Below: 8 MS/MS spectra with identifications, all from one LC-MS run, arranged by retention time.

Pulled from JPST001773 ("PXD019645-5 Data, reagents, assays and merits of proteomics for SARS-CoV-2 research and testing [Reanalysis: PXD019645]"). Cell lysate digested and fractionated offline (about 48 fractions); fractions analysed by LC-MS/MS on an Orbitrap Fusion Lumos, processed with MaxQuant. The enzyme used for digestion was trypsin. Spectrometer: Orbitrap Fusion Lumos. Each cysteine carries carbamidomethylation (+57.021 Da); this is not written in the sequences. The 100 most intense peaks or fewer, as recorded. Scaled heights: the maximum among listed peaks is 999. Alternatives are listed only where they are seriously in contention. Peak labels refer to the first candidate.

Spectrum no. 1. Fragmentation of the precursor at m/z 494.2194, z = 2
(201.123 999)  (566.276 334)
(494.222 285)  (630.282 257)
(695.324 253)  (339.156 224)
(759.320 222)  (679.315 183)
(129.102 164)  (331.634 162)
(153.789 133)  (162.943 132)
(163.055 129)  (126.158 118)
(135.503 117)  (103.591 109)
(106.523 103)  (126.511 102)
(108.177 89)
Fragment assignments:
- 201.12: a2
- 566.28: y6-CH4SO
- 494.22: precursor++
- 630.28: y6
- 695.32: y7-CH4SO
- 759.32: y7
What it could be:
1. DLEGGHGM[Oxidation]R: 0.90
Neutral mass: 986.424 Da

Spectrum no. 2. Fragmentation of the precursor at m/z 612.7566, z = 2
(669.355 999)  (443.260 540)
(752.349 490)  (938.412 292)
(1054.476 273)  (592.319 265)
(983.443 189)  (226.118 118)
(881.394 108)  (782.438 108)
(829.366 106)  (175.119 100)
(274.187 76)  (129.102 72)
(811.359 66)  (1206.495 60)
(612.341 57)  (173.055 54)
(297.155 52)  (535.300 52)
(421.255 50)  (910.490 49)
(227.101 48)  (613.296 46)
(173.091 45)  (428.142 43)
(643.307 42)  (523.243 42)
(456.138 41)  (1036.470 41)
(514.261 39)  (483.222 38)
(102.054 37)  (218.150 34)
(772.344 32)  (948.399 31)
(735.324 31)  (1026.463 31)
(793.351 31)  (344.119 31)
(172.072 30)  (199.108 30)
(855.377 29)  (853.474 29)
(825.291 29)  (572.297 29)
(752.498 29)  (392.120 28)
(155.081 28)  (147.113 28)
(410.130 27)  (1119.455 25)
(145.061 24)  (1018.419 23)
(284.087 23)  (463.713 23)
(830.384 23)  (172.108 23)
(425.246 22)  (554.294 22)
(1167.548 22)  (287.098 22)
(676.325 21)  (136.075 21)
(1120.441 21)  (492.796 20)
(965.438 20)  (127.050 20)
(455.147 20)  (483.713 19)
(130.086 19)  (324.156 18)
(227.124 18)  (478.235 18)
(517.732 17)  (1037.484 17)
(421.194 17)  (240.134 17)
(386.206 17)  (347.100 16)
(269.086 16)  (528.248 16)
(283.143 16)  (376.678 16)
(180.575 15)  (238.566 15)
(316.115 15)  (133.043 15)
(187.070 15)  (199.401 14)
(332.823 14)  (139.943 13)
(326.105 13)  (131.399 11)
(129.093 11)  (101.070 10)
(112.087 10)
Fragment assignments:
- 752.35: y6
- 938.41: y8
- 592.32: y5
- 881.39: y7
- 175.12: y1
- 274.19: y2
- 173.06: b2
- 535.30: y4
- 421.26: y3
- 456.14: b5-NH3
- 102.05: imm E
- 735.32: y6-NH3
- 344.12: b4
- 145.06: a2
- 287.10: b3
- 455.15: b5-H2O
- 517.73: y9-H2O++
- 347.10: GEC internal
- 269.09: b3-H2O
- 376.68: y6++
- 133.04: imm C(cam)
- 326.11: b4-H2O
- 112.09: imm R-NH3
What it could be:
1. DGNGECGNFVR: 0.99
Neutral mass: 1223.499 Da

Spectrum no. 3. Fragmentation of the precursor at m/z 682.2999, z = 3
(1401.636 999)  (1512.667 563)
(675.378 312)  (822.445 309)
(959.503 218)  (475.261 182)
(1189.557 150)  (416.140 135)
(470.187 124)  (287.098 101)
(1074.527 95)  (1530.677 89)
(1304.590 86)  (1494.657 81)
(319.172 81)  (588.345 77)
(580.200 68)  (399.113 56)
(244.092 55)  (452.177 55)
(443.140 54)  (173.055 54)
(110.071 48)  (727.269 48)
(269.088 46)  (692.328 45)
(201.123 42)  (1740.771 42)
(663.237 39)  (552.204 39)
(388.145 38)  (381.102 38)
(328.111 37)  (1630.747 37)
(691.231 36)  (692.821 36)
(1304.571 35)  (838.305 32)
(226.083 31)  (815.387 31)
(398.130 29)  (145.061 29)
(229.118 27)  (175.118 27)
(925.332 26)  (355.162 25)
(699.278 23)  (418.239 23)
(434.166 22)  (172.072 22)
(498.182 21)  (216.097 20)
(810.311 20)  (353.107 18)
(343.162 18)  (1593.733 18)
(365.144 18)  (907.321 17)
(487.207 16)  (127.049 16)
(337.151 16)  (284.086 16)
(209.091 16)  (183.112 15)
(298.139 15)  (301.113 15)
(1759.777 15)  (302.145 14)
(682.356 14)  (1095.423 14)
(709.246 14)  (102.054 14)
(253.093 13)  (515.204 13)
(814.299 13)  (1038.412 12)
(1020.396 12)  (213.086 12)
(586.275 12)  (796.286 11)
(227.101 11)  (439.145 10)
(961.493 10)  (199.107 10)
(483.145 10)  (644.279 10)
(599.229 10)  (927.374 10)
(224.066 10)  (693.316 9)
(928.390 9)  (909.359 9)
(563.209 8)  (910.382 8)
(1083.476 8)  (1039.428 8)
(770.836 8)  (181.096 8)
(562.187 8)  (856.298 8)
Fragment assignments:
- 1401.64: y13
- 1512.67: y14-H2O
- 675.38: y7
- 822.45: y8
- 959.50: y9
- 475.26: y5
- 1189.56: y11
- 416.14: b4
- 287.10: b3
- 1074.53: y10
- 1530.68: y14
- 1304.59: y12
- 319.17: y3
- 588.35: y6
- 580.20: PDDDH internal
- 399.11: b4-NH3
- 244.09: NE internal
- 443.14: PDDD internal
- 173.06: b2
- 110.07: imm H
- 727.27: PDDDHF internal
- 269.09: b3-H2O
- 201.12: SI internal
- 1740.77: y16-H2O
- 388.15: a4
- 328.11: PDD internal
- 226.08: NE-H2O internal
- 398.13: b4-H2O
- 145.06: a2
- 229.12: EV internal
- 175.12: y1
- 418.24: y4
- 172.07: GN internal
- 498.18: b5-NH3
- 216.10: NE-CO internal
- 343.16: NEV internal
- 209.09: EP-H2O internal
- 183.11: SI-H2O internal
- 301.11: GNE internal
- 302.15: y3-NH3
- 102.05: imm E
- 253.09: DH internal
- 515.20: b5
- 213.09: PD internal
- 586.28: y11-H2O++
- 227.10: EP internal
- 199.11: EP-CO internal
- 483.15: DDDH internal
- 644.28: y12-NH3++
- 927.37: b18-NH3++
What it could be:
1. DGNEVEPDDDHFSIGVGSR: 0.99
Neutral mass: 2043.878 Da

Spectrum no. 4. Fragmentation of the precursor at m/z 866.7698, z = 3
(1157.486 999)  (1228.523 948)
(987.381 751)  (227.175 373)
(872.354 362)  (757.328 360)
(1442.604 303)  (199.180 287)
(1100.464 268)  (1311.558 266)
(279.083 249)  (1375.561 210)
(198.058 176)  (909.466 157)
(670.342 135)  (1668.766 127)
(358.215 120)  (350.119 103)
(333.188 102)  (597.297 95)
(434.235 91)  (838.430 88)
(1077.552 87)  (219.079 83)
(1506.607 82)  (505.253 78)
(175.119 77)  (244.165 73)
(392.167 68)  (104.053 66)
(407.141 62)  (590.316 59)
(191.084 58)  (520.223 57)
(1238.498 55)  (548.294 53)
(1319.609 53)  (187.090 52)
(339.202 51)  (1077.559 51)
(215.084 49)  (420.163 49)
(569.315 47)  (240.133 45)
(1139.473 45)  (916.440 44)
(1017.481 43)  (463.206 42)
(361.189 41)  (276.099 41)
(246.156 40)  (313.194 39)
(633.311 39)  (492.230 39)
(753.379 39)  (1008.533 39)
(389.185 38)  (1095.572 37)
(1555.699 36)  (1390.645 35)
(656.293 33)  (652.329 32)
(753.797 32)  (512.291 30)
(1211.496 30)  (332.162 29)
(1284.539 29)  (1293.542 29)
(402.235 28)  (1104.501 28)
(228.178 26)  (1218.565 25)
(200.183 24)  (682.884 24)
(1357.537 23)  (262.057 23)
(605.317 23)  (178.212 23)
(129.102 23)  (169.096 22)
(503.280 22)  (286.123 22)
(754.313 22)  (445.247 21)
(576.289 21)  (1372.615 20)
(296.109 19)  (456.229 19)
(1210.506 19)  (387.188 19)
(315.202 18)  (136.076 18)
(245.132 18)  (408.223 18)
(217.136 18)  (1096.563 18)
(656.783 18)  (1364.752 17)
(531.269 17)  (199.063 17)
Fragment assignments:
- 909.47: b9
- 670.34: b6
- 838.43: b8
- 244.17: y2
- 590.32: y6
- 548.29: b11++
- 1319.61: y12
- 1077.56: b11-H2O
- 240.13: b2-H2O
- 916.44: y8
- 1017.48: y9
- 753.38: y7
- 1008.53: b10
- 1095.57: b11
- 1390.65: y13
- 652.33: b6-H2O
- 402.24: y4
- 1218.57: y11
- 129.10: y1-H2O
- 503.28: y5
- 387.19: b3
- 315.20: y3
- 136.08: imm Y
What it could be:
1. KEEPSVPAAVSLATNSTYYSTSAPK: 0.90
Neutral mass: 2597.288 Da

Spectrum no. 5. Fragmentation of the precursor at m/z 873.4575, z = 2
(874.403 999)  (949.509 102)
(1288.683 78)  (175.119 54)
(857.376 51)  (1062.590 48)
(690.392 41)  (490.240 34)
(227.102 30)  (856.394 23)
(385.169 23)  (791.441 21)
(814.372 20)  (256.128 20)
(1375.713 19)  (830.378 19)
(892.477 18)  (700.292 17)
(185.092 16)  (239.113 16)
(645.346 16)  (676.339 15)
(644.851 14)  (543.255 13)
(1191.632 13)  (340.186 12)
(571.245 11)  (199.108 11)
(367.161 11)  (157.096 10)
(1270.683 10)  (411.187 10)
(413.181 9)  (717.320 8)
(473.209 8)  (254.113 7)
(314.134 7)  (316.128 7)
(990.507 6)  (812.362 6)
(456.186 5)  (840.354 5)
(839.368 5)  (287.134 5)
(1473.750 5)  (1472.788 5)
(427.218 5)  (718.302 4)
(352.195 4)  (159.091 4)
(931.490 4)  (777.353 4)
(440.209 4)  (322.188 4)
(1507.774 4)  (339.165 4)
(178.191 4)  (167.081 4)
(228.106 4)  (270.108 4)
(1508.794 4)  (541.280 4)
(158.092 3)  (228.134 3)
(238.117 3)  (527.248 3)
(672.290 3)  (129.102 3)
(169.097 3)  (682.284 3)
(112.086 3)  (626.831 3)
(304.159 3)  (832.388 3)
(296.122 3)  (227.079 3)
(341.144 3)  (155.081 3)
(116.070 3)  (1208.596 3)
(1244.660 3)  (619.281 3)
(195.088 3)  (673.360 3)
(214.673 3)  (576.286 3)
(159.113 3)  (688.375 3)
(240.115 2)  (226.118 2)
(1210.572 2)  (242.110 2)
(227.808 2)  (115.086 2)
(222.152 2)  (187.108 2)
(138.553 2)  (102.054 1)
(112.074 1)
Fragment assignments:
- 949.51: y9
- 1288.68: y12
- 175.12: y1
- 1062.59: y10
- 690.39: y6
- 227.10: PE internal
- 791.44: y7
- 256.13: b3-H2O
- 1375.71: y13
- 892.48: y8
- 185.09: SP internal
- 644.85: y12++
- 1191.63: y11
- 340.19: PEL internal
- 199.11: TP internal
- 157.10: SP-CO internal
- 1270.68: y12-H2O
- 411.19: PSPE internal
- 314.13: SPE internal
- 1472.79: y14
- 427.22: SPEL internal
- 931.49: y9-H2O
- 440.21: b5-H2O
- 322.19: y2
- 167.08: SP-H2O internal
- 228.11: PE internal isotope
- 158.09: y1-NH3
- 169.10: b2-H2O
- 112.09: imm R-NH3
- 296.12: SPE-H2O internal
- 673.36: y6-NH3
- 159.11: a2
- 688.38: y13++
- 187.11: b2
- 102.05: imm E
What it could be:
1. VSSPSPELGTTPASIFR: 0.99
Neutral mass: 1744.900 Da

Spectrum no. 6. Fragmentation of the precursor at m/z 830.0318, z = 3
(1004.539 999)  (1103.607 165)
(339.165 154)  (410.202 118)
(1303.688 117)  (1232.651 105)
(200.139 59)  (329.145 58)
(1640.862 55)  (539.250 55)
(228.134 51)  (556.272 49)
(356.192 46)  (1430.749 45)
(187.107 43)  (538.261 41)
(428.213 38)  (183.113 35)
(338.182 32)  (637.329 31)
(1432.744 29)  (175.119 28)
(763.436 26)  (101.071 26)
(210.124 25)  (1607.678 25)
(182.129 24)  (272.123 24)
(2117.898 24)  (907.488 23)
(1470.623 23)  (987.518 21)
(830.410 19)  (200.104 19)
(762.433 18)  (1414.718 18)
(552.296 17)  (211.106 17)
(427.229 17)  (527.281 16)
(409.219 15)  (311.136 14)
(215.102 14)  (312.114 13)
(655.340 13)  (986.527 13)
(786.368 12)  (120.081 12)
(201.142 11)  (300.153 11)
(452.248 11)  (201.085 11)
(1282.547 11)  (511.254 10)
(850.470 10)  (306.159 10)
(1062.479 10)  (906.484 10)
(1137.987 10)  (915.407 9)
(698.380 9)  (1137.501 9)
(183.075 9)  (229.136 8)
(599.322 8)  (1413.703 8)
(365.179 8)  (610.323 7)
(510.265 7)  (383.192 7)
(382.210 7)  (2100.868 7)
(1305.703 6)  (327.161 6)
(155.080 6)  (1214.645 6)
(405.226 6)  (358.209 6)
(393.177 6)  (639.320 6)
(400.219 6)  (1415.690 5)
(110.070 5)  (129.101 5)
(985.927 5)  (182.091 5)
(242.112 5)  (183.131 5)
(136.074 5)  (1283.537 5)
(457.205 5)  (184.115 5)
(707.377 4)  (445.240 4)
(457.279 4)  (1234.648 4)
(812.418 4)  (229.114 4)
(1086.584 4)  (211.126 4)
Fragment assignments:
- 187.11: a2
- 175.12: y1
- 1607.68: y13
- 272.12: b3
- 2117.90: y17
- 1470.62: y12
- 215.10: b2
- 786.37: y6
- 120.08: imm F
- 1282.55: y10
- 1062.48: y8
- 915.41: y7
- 1137.50: y19++
- 2100.87: y17-NH3
- 110.07: imm H
- 985.93: y16++
- 136.07: imm Y
What it could be:
1. DVGVFTFDHGMGYFESCNIHR: 0.90
Neutral mass: 2487.074 Da

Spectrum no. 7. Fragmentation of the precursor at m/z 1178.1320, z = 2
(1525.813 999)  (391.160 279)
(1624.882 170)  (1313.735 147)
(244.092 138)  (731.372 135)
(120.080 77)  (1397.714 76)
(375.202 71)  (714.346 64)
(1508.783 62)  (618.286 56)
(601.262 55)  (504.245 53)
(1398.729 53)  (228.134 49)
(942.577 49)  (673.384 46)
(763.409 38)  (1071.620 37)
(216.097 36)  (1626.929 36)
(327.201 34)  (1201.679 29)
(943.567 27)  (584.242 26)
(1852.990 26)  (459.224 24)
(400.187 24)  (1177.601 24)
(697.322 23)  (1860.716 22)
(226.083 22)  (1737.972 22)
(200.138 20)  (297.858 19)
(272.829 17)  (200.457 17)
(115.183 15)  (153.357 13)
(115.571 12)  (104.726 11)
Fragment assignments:
- 1525.81: y14
- 391.16: b3
- 1624.88: y15
- 1313.74: y12
- 244.09: b2
- 731.37: b6
- 120.08: imm F
- 375.20: FLN internal
- 714.35: b6-NH3
- 618.29: b5
- 601.26: b5-NH3
- 504.25: b4
- 228.13: LN internal
- 942.58: y9
- 673.38: y7
- 763.41: y14++
- 1071.62: y10
- 216.10: a2
- 327.20: NLV internal
- 226.08: b2-H2O
- 1737.97: y16
- 200.14: LN-CO internal
What it could be:
1. NEFLNLVPDIEEIRPGSVVSK: 0.99
Neutral mass: 2354.249 Da

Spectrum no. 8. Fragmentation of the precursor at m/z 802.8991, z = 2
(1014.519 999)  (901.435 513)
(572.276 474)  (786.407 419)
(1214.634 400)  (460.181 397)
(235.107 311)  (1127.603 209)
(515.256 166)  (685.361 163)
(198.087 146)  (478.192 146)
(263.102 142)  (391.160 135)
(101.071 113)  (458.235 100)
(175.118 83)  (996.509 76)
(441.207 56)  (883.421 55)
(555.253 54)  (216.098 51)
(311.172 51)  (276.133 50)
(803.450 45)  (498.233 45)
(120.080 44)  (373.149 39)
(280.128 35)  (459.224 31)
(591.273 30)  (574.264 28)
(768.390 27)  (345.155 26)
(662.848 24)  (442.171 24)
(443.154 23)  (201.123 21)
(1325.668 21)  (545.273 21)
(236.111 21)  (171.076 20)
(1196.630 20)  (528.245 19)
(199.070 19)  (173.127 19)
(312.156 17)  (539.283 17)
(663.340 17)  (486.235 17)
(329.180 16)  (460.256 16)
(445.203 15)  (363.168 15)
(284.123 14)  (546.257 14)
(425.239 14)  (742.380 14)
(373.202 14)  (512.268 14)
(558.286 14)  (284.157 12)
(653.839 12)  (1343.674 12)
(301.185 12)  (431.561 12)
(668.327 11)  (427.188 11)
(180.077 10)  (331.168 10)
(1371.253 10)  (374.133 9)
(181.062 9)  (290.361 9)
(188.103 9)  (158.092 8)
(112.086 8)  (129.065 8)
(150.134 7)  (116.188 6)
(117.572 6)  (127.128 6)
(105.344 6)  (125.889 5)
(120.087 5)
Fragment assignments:
- 1014.52: y10
- 901.44: y9
- 572.28: y6
- 786.41: y8
- 1214.63: y12
- 460.18: b4-H2O
- 235.11: a2
- 1127.60: y11
- 515.26: y5
- 685.36: y7
- 198.09: QS-H2O internal
- 478.19: b4
- 263.10: b2
- 391.16: b3
- 101.07: imm Q
- 458.24: y4
- 175.12: y1
- 996.51: y10-H2O
- 441.21: y4-NH3
- 883.42: y9-H2O
- 555.25: y6-NH3
- 216.10: QS internal
- 311.17: QSI-H2O internal
- 276.13: FQ internal
- 498.23: y5-NH3
- 120.08: imm F
- 373.15: b3-H2O
- 591.27: b5
- 768.39: y8-H2O
- 662.85: y13-H2O++
- 201.12: SI internal
- 1325.67: y13-NH3
- 236.11: a2 isotope
- 1196.63: y12-H2O
- 173.13: SI-CO internal
- 663.34: y13-NH3++
- 329.18: QSI internal
- 363.17: a3
- 284.12: PGE internal
- 374.13: b3-NH3
- 188.10: QS-CO internal
- 158.09: y1-NH3
- 112.09: imm R-NH3
What it could be:
1. DFQSILDTLGGPGER: 0.99
Neutral mass: 1603.784 Da